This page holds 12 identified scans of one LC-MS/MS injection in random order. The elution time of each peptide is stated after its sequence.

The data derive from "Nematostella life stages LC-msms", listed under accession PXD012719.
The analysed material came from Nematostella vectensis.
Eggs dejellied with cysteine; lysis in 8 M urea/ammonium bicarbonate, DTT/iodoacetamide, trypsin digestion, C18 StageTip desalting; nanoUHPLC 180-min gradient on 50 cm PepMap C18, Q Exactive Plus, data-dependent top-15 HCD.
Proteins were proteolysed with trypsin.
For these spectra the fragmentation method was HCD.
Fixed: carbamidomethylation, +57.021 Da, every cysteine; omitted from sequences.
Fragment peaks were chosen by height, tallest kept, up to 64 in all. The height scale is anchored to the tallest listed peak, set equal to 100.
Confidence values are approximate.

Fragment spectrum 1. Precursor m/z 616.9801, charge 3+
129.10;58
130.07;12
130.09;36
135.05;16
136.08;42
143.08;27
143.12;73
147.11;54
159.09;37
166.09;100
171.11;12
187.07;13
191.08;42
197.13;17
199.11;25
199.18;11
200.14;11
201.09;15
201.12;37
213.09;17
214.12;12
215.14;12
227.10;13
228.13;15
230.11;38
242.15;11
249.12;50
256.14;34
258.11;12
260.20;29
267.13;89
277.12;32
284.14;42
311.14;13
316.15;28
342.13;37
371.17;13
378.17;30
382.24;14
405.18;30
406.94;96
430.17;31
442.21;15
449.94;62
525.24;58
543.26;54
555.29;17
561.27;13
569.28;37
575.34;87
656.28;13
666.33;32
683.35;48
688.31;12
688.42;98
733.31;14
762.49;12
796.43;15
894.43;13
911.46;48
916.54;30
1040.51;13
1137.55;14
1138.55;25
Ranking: {"FEQAQEAEDLISEVLK": "almost certain, 99%"}
Peak annotations: 688.42 (y6) | 575.34 (y5) | 129.10 (y1-H2O) | 147.11 (y1) | 249.12 (a2) | 130.09 (y1-NH3) | 277.12 (b2) | 405.18 (b3) | 916.54 (y8) | 260.20 (y2) | 316.15 (int SEV) | 733.31 (b6)
Eluted at 134.1 min

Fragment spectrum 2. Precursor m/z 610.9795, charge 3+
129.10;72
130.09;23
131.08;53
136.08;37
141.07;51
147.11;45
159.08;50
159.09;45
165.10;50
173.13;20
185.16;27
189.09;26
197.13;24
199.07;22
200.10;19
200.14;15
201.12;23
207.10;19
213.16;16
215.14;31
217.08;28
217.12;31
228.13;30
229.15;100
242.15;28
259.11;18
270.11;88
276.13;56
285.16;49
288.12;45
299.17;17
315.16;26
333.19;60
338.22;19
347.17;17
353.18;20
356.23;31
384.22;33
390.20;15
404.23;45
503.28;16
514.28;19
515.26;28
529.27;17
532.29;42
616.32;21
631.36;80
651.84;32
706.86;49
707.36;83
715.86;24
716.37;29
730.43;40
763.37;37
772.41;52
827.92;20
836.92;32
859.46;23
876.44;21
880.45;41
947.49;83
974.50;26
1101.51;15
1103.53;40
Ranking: {"ASEIQAKEDEVVQAWK": "almost certain, 99%"}
Peak annotations: 270.11 (b3-H2O) | 707.36 (y12-NH3++) | 631.36 (y5) | 129.10 (y1-H2O) | 333.19 (y2) | 131.08 (a2) | 772.41 (y13++) | 141.07 (b2-H2O) | 159.08 (b2) | 706.86 (y12-H2O++) | 147.11 (y1) | 159.09 (immonium W) | 404.23 (y3) | 288.12 (b3) | 532.29 (y4) | 880.45 (y15++) | 1103.53 (y9) | 730.43 (y6) | 651.84 (y11++) | 836.92 (y14++) | 228.13 (int VQ) | 217.08 (int SE) | 515.26 (y4-NH3) | 242.15 (int IQ) | 974.50 (y8) | 189.09 (int SE-CO) | 715.86 (y12++) | 130.09 (y1-NH3) | 859.46 (y7) | 199.07 (int SE-H2O) | 616.32 (y10++) | 827.92 (y14-H2O++) | 200.10 (int QA) | 514.28 (y4-H2O) | 529.27 (b5) | 299.17 (int VQA) | 1101.51 (b10) | 200.14 (int AK)
Eluted at 78.2 min

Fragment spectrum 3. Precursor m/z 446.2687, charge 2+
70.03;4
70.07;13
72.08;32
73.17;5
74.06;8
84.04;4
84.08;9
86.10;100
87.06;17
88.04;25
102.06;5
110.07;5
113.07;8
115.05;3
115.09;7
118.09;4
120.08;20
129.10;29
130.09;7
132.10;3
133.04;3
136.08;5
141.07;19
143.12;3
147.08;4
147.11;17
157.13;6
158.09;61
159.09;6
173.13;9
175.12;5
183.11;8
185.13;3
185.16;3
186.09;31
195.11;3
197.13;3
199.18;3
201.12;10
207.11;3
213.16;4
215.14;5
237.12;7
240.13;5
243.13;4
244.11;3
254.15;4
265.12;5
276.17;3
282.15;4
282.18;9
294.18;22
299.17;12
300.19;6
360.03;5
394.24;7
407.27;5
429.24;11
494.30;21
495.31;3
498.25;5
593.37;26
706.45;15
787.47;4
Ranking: {"NALVSLFK": "almost certain, 99%"}
Peak annotations: 86.10 (immonium L/I) | 158.09 (a2) | 72.08 (immonium V) | 186.09 (b2) | 129.10 (y1-H2O) | 593.37 (y5) | 294.18 (y2) | 494.30 (y4) | 120.08 (immonium F) | 87.06 (a1) | 147.11 (y1) | 706.45 (y6) | 299.17 (b3) | 201.12 (int SL) | 84.08 (immonium K-NH3) | 173.13 (int SL-CO) | 282.18 (int LVS-H2O) | 183.11 (int SL-H2O) | 130.09 (y1-NH3) | 157.13 (int AL-CO) | 300.19 (int LVS) | 407.27 (y3) | 282.15 (b3-NH3) | 213.16 (int LV) | 185.16 (int LV-CO) | 276.17 (y2-H2O) | 185.13 (int AL)
Eluted at 88.6 min

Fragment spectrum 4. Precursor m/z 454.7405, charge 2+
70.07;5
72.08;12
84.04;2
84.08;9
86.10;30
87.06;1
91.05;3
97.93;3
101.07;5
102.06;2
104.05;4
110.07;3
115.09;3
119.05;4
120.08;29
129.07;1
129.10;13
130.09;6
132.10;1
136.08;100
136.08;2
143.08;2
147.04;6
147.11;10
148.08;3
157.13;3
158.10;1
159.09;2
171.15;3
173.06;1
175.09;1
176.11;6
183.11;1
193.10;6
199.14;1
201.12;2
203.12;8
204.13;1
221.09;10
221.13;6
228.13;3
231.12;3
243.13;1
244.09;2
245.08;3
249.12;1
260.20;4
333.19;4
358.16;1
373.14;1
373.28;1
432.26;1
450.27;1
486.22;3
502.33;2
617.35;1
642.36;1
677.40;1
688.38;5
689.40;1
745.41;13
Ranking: {"YGADELLK": "almost certain, 99%"}
Peak annotations: 136.08 (immonium Y) | 86.10 (immonium L/I) | 745.41 (y7) | 129.10 (y1-H2O) | 147.11 (y1) | 221.09 (b2) | 84.08 (immonium K-NH3) | 130.09 (y1-NH3) | 193.10 (a2) | 101.07 (int GA-CO) | 688.38 (y6) | 260.20 (y2) | 245.08 (int DE) | 102.06 (immonium E) | 244.09 (int GAD) | 84.04 (immonium E-H2O) | 502.33 (y4) | 617.35 (y5) | 358.16 (int DEL) | 243.13 (int EL) | 373.28 (y3) | 129.07 (int GA) | 373.14 (int GADE)
Eluted at 66.6 min

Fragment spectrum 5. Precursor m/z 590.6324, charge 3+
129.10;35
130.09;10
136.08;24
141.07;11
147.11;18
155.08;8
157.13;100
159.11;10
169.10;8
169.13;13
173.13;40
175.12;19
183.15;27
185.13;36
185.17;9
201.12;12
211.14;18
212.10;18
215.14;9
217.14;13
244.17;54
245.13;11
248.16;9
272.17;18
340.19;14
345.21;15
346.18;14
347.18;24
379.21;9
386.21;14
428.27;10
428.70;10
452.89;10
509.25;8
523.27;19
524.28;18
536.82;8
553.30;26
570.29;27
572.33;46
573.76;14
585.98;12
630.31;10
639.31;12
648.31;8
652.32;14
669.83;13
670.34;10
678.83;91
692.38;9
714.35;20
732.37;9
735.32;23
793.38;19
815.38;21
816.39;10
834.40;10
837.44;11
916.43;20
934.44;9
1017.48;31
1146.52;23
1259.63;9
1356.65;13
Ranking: {"ALGTAPLETTYEHNPR": "almost certain, 99%"}
Peak annotations: 157.13 (a2) | 678.83 (y11++) | 185.13 (b2) | 1017.48 (y8) | 183.15 (int PL-CO) | 136.08 (immonium Y) | 1146.52 (y9) | 815.38 (y6) | 714.35 (y12++) | 916.43 (y7) | 793.38 (y14++) | 175.12 (y1) | 523.27 (y4) | 212.10 (int NP) | 211.14 (int PL) | 272.17 (y2) | 652.32 (y5) | 573.76 (y9++) | 386.21 (y3) | 340.19 (int PLE) | 669.83 (y11-H2O++) | 1356.65 (y11) | 630.31 (y10++) | 509.25 (y8++) | 169.10 (int AP)
Eluted at 58.9 min

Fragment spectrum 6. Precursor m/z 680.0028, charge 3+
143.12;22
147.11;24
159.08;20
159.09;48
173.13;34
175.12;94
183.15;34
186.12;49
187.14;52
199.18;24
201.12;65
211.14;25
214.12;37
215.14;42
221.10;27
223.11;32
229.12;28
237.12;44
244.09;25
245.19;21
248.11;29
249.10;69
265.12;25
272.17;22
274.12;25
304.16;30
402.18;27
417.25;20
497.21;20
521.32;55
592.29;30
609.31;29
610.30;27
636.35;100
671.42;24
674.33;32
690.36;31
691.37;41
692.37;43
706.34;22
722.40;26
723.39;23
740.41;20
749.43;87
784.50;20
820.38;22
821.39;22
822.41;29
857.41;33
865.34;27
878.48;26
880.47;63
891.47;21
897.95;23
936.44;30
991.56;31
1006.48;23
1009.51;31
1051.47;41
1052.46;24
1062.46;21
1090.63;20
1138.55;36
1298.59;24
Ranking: {"QHFTILCEEMLDAFKR": "almost certain, 99%"}
Peak annotations: 636.35 (y5) | 175.12 (y1) | 749.43 (y6) | 249.10 (b2-NH3) | 880.47 (y7) | 521.32 (y4) | 674.33 (prec-NH3+++) | 1009.51 (y8) | 609.31 (b5-H2O) | 248.11 (b2-H2O) | 610.30 (b5-NH3) | 722.40 (b6-H2O) | 1298.59 (y10) | 723.39 (b6-NH3) | 706.34 (y11++) | 497.21 (b4-NH3) | 740.41 (b6)
Eluted at 102.8 min

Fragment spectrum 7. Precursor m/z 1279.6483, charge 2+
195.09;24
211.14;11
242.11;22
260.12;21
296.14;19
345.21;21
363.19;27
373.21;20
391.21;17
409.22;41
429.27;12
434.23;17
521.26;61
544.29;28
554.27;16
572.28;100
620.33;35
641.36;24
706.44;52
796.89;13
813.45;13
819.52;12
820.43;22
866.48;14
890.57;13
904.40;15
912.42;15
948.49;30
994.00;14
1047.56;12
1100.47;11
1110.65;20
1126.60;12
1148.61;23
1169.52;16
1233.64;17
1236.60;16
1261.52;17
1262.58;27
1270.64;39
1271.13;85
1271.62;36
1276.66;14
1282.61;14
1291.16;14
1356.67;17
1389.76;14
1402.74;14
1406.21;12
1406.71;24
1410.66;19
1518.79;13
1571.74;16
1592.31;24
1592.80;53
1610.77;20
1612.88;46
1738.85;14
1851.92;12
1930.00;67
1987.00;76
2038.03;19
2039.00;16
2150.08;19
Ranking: {"HGTIYPNEQELQTVQSIVSASEK": "highly likely, 90%"}
Peak annotations: 572.28 (b5) | 1271.13 (prec-NH3++) | 1987.00 (y18) | 521.26 (y5) | 409.22 (b4) | 1270.64 (prec-H2O++) | 620.33 (y6) | 948.49 (y9) | 544.29 (a5) | 363.19 (y3) | 195.09 (b2) | 1148.61 (y11) | 820.43 (y8) | 1610.77 (b14) | 2038.03 (b18) | 2150.08 (y19) | 296.14 (b3) | 1410.66 (b12) | 391.21 (b4-H2O) | 434.23 (y4) | 1169.52 (b10) | 554.27 (b5-H2O) | 912.42 (b8) | 1276.66 (y12) | 1282.61 (b11) | 1389.76 (y13) | 1738.85 (b15) | 994.00 (y18++) | 796.89 (b14-H2O++) | 1518.79 (y14) | 1047.56 (y10)
Eluted at 105.6 min

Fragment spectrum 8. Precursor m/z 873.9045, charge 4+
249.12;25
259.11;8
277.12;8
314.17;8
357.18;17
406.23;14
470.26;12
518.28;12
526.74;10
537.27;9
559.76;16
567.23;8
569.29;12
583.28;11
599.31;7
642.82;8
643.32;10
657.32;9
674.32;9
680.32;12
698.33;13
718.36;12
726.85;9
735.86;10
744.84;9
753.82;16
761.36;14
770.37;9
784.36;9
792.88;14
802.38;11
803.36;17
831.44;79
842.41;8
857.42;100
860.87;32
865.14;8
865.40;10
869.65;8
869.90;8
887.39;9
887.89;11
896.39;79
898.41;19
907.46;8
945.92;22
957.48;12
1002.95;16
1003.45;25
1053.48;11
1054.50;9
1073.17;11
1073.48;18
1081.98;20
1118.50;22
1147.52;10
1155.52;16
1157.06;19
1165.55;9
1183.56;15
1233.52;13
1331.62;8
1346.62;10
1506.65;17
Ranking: {"EFGGGHIKDELFGTNVADVCLDGYHSHMTSAK": "almost certain, 99%"}
Peak annotations: 896.39 (y16++) | 860.87 (y15++) | 249.12 (a2) | 1003.45 (y18++ isotope) | 945.92 (y17++) | 1118.50 (y10) | 1081.98 (y20++) | 898.41 (y8) | 1073.48 (y20-NH3++) | 803.36 (y14++) | 1506.65 (y13) | 1002.95 (y18++) | 559.76 (y10++) | 753.82 (y13++) | 1155.52 (y21++) | 1183.56 (b11) | 761.36 (y7) | 406.23 (y4) | 792.88 (b15-H2O++) | 1233.52 (y11) | 698.33 (b7) | 680.32 (b7-H2O) | 1053.48 (y19++) | 887.89 (y16-NH3++) | 583.28 (b11-H2O++) | 526.74 (b10-H2O++) | 735.86 (b14-H2O++) | 1346.62 (y12) | 674.32 (y6) | 657.32 (b12-NH3++) | 537.27 (y5) | 1165.55 (b11-H2O) | 887.39 (y16-H2O++) | 259.11 (b2-H2O) | 842.41 (b16-H2O++) | 277.12 (b2) | 567.23 (b6-H2O) | 869.90 (prec-NH3++++ isotope) | 869.65 (prec-NH3++++)
Eluted at 87.9 min

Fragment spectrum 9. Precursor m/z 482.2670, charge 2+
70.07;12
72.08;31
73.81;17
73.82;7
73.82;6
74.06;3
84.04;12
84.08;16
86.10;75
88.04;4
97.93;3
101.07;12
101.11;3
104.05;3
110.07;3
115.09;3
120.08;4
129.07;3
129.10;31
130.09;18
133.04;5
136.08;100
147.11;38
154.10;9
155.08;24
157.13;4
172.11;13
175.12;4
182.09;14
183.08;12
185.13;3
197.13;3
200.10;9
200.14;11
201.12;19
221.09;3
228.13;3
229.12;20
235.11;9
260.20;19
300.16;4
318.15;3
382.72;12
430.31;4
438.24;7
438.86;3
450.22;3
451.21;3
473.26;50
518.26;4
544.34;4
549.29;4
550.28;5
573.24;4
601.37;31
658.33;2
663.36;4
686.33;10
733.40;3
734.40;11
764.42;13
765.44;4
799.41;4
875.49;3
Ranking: {"QAYGNGLLK": "almost certain, 99%"}
Peak annotations: 136.08 (immonium Y) | 86.10 (immonium L/I) | 473.26 (prec-H2O++) | 147.11 (y1) | 129.10 (y1-H2O) | 601.37 (y6) | 260.20 (y2) | 130.09 (y1-NH3) | 84.08 (immonium K-NH3) | 182.09 (b2-H2O) | 764.42 (y7) | 172.11 (a2) | 382.72 (y7++) | 84.04 (immonium Q-NH3) | 101.07 (a1) | 183.08 (b2-NH3) | 686.33 (b7-H2O) | 235.11 (int AY) | 200.10 (b2) | 430.31 (y4) | 544.34 (y5) | 799.41 (b8-H2O) | 573.24 (b6-H2O) | 101.11 (immonium K) | 221.09 (int YG)
Eluted at 55.4 min

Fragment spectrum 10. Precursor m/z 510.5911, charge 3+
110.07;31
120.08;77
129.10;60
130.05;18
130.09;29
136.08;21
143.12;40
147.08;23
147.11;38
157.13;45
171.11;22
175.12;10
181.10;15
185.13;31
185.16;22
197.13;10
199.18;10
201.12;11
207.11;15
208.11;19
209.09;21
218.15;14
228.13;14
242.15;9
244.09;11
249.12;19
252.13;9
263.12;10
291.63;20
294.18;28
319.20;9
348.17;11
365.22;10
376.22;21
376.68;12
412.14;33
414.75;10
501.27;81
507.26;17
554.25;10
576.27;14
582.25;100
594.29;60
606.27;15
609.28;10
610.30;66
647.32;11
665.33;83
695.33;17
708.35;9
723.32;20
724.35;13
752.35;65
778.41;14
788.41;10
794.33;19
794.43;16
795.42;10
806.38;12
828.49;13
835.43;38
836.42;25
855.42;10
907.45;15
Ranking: {"HGGCLGLGLASMGTAK": "almost certain, 99%"}
Peak annotations: 582.25 (b6) | 665.33 (y7) | 752.35 (b8) | 594.29 (y6) | 129.10 (y1-H2O) | 157.13 (int LA-CO) | 143.12 (int LG-CO) | 147.11 (y1) | 835.43 (y9) | 412.14 (b4) | 110.07 (immonium H) | 185.13 (int LA) | 130.09 (y1-NH3) | 171.11 (int LG) | 376.22 (y4) | 291.63 (b6++) | 507.26 (y5) | 695.33 (b7) | 228.13 (int GLG) | 218.15 (y2) | 778.41 (y8) | 724.35 (a8) | 376.68 (b8++) | 348.17 (b7++) | 201.12 (y2-NH3) | 647.32 (y7-H2O) | 263.12 (b5++) | 554.25 (a6) | 242.15 (int GLA) | 319.20 (y3)
Eluted at 69.0 min

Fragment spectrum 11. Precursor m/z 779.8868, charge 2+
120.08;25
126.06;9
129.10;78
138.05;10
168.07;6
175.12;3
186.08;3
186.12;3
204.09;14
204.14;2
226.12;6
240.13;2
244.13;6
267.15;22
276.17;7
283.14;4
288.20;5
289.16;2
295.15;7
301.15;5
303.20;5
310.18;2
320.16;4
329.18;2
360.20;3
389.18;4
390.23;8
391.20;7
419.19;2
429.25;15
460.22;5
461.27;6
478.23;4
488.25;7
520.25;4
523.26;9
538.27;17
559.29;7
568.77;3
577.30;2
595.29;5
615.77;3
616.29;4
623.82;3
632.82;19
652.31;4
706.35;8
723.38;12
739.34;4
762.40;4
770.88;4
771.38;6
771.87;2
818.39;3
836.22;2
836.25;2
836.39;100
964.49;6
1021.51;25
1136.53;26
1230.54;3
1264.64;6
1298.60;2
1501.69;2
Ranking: {"FFKDGKPSEYAGGR": "almost certain, 99%"}
Peak annotations: 836.39 (y8) | 1136.53 (y11) | 1021.51 (y10) | 120.08 (immonium F) | 267.15 (a2) | 632.82 (y12++) | 538.27 (b4) | 429.25 (int KDGK) | 723.38 (b6) | 523.26 (y5) | 706.35 (y13++) | 276.17 (int FK) | 295.15 (b2) | 391.20 (int FKD) | 1264.64 (y12) | 964.49 (y9) | 244.13 (int KD) | 771.38 (prec-H2O++ isotope) | 301.15 (int KDG) | 595.29 (b5) | 739.34 (y7) | 770.88 (prec-H2O++) | 520.25 (b4-H2O) | 652.31 (y6) | 186.12 (int GK) | 360.20 (y4) | 818.39 (y8-H2O) | 568.77 (y11++) | 175.12 (y1) | 623.82 (y12-H2O++) | 289.16 (y3)
Eluted at 49.2 min

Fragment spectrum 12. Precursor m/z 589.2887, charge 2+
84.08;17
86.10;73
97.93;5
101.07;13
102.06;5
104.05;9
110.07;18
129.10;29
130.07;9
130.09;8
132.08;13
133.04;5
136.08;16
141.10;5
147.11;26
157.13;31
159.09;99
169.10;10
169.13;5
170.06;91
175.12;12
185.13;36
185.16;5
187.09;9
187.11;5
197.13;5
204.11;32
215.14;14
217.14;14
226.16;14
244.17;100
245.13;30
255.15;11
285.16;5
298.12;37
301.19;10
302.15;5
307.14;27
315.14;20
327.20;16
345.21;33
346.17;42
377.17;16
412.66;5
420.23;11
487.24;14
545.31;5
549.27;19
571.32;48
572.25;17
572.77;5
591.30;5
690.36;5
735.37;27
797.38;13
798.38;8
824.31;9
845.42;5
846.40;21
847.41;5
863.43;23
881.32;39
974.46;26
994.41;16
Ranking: {"WQQSVELCK": "almost certain, 99%"}
Peak annotations: 159.09 (immonium W) | 86.10 (immonium L/I) | 298.12 (b2-NH3) | 129.10 (y1-H2O) | 307.14 (y2) | 735.37 (y6) | 974.46 (y8-NH3) | 147.11 (y1) | 863.43 (y7) | 846.40 (y7-NH3) | 315.14 (b2) | 549.27 (y4) | 84.08 (immonium K-NH3) | 487.24 (y8-H2O++) | 101.07 (immonium Q) | 420.23 (y3) | 130.09 (y1-NH3) | 133.04 (immonium C(cam)) | 845.42 (y7-H2O) | 102.06 (immonium E)
Eluted at 59.1 min